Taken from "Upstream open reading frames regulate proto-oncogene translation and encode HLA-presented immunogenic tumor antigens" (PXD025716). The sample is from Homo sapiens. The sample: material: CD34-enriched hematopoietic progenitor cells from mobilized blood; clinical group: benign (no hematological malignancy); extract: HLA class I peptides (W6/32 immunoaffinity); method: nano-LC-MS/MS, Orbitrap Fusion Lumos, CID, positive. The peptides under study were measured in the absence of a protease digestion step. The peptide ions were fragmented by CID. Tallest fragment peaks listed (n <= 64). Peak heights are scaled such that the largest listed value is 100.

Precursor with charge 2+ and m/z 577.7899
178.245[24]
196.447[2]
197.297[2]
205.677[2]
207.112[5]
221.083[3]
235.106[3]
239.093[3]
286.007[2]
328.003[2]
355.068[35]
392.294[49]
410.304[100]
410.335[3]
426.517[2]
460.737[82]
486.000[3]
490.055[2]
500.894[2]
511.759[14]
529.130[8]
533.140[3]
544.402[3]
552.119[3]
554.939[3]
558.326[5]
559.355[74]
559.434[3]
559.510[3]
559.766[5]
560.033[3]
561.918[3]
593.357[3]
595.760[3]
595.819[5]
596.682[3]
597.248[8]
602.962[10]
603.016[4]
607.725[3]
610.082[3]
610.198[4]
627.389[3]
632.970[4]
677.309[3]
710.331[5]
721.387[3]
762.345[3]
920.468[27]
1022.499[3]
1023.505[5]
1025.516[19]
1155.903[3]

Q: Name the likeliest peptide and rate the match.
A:
1. AYPILYMHF: 0.98

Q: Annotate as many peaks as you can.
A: 207.112 a2; 235.106 b2; 460.737 y7 2+; 558.326 b5; 597.248 y4; 710.331 y5; 721.387 b6; 920.468 y7

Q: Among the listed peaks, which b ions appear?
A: b2, b5 and b6.

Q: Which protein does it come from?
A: E3 SUMO-protein ligase KIAA1586 (KIAA1586, Q9HCI6), residues 498 to 506.